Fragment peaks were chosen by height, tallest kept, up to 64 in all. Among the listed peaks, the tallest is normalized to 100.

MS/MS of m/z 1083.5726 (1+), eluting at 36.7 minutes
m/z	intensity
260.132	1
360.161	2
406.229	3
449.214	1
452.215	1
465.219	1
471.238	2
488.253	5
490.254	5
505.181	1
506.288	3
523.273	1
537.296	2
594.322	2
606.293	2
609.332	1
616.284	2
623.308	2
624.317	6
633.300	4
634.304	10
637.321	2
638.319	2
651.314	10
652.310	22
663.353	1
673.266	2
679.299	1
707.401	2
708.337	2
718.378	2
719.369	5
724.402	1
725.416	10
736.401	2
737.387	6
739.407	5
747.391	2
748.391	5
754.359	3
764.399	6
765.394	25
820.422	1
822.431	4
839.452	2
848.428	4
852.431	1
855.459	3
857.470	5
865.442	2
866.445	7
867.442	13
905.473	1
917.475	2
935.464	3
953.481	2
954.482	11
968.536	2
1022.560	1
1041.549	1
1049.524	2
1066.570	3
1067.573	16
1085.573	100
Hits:
#1 EVMKYITSL 0.99
Molecular formula: C49H82N10O15S | Calculated monoisotopic mass: 1082.5682 Da | Error: -2.6 ppm | Bonds covered: 6 of 8 | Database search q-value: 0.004 | Residues the ladder does not order: E1-V2, S8-L9
Peak assignments: 651.314 [b(5)]; 764.399 [b(6)]; 488.253 [b(4)]; 633.300 [b(5)-H2O]; 848.428 [b(7)-NH3]; 935.464 [b(8)-NH3]; 855.459 [y(7)]; 736.401 [a(6)]; 865.442 [b(7)]; 360.161 [b(3)]; 707.401 [y(6)-NH3]

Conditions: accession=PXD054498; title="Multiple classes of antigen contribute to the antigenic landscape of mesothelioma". The biological material was derived from Homo sapiens. The sample: material: pleural effusion cells; clinical group: epithelioid malignant pleural mesothelioma; extract: HLA class I peptides (W6/32 immunoprecipitation). No protease digestion was performed before the peptides were measured. Analysis was carried out on Bruker Daltonics timsTOF series.